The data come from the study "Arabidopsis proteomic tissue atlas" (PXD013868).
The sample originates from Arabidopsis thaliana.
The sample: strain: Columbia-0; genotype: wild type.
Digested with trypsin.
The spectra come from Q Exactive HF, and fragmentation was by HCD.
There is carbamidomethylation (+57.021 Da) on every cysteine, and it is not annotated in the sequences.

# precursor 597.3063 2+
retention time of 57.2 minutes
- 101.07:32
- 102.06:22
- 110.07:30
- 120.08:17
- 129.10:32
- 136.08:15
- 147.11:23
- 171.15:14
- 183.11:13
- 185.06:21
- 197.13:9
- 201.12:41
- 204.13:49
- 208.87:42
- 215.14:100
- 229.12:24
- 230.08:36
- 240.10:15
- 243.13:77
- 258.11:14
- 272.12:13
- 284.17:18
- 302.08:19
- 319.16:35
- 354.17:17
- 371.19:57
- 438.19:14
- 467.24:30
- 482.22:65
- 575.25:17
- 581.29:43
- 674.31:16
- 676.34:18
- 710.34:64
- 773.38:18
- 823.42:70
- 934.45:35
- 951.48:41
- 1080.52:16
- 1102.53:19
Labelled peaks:
m/z 147.11: y1 +K
m/z 204.13: y2 +G
m/z 319.16: y3 +D
m/z 482.22: y4 +Y
m/z 581.29: y5 +V
m/z 710.34: y6 +E
m/z 823.42: y7 +L
m/z 951.48: y8 +Q
m/z 1080.52: y9 +E
m/z 243.13: b2 +LE
m/z 371.19: b3 +Q
m/z 129.10: y1-18
m/z 934.45: y8-17
m/z 467.24: y8-18^2
m/z 354.17: b3-17
m/z 215.14: a2
m/z 201.12: internal EV-28
m/z 229.12: internal EV
m/z 240.10: internal EQ-18
m/z 258.11: internal EQ
m/z 101.07: immonium Q
m/z 102.06: immonium E
m/z 136.08: immonium Y
Ranking: {"LEQLEVYDGK": "99%"}
Modified residues: none; Formula: C53H84N12O19; Precursor error: +0.4 ppm; Backbone bonds with an ion: 9 of 9; Stretches of unproven order: none